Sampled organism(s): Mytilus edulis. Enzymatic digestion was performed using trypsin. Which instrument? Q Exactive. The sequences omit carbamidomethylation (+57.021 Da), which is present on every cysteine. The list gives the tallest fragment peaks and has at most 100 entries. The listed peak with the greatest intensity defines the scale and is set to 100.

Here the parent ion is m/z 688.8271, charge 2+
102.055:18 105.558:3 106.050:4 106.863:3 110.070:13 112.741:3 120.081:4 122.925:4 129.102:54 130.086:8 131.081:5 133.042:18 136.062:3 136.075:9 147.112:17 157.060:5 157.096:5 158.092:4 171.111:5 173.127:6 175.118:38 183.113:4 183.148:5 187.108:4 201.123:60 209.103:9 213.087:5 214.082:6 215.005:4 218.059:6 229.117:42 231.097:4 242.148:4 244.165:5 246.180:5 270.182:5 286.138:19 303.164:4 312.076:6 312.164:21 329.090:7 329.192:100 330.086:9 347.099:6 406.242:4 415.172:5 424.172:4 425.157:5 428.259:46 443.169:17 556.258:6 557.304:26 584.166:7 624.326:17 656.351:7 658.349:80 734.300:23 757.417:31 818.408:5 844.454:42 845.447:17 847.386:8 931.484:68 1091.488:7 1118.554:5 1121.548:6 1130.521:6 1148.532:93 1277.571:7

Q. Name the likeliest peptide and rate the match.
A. VEGCSSVTEVPGR
How sure: high
Other candidates: n/a

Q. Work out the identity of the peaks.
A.
102.055 → imm. E
133.042 → imm. C(cam)
158.092 → y(1)-NH3
175.118 → y(1)
187.108 → internal SV
201.123 → a(2)
213.087 → internal TE-H2O
218.059 → internal GC
229.117 → b(2)
231.097 → internal TE
286.138 → b(3)
312.164 → y(3)-NH3
329.090 → internal EGC-H2O
329.192 → y(3)
347.099 → internal EGC
428.259 → y(4)
557.304 → y(5)
658.349 → y(6)
757.417 → y(7)
844.454 → y(8)
931.484 → y(9)
1130.521 → y(11)-H2O
1148.532 → y(11)
1277.571 → y(12)

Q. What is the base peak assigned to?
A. mz=329.192; ion=y(3); description=the last 3 residues (PGR), charge 1+